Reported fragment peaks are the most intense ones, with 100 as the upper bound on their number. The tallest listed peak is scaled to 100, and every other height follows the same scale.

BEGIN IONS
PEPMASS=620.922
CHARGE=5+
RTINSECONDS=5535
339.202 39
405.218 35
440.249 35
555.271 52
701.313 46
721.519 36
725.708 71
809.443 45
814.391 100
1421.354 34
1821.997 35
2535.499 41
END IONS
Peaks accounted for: y3 = 339.202; y4 = 440.249; y5 = 555.271; b5 = 701.313; b6 = 814.391
Proposed peptides:
  ER[+10.0083]EEFLIPIYHQVAVQFADLHDTPGR[+10.0083]: about even, 60%

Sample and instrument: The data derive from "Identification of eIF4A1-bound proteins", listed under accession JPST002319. The sample was taken from Homo sapiens. Conditions of this sample: strain: HEK293; material: cells; extract: streptavidin pulldown; silac mix: light naive cells vs heavy SBP-tagged eIF4A1-expressing cells. Protease used: trypsin. Instrument: Q Exactive.